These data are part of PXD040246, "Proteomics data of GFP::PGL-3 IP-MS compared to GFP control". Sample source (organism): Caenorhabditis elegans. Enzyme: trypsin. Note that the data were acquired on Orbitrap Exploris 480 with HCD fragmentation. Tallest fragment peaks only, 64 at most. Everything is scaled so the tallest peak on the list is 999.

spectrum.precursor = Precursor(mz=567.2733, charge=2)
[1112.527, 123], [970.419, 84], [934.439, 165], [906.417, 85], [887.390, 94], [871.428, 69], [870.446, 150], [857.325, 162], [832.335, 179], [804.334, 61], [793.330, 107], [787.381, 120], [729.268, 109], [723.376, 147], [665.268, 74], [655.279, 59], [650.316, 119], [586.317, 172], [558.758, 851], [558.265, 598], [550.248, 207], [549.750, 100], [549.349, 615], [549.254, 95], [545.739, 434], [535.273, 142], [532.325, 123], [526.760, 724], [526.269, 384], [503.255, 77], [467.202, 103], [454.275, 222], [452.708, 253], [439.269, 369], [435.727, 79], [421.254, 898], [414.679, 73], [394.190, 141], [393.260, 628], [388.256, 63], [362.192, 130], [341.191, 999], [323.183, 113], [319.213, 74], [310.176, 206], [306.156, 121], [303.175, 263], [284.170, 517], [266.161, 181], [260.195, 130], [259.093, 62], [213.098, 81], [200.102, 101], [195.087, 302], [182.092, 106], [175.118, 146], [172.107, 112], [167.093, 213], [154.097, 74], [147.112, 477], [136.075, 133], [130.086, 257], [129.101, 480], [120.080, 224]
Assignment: QAFHM(ox)DQLK, probability 0.99
Modifications: oxidation on M5; Bond coverage: 6 of 8; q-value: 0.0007; Neutral mass: 1132.532 Da; Order not shown by the fragments: Q1-A2, M5-D6
Fragment annotation: 120.080 -> imm F, 129.101 -> y1-H2O, 130.086 -> y1-NH3, 147.112 -> y1, 172.107 -> a2, 182.092 -> b2-H2O, 200.102 -> b2, 260.195 -> y2, 362.192 -> y6-CH4SO²⁺, 388.256 -> y3, 394.190 -> y6²⁺, 467.202 -> b4-NH3, 535.273 -> p-CH4SO²⁺, 558.265 -> p-H2O²⁺, 558.758 -> p-NH3²⁺, 586.317 -> y5-CH4SO, 650.316 -> y5, 723.376 -> y6-CH4SO, 729.268 -> b6-NH3, 787.381 -> y6, 857.325 -> b7-NH3, 870.446 -> y7-CH4SO, 934.439 -> y7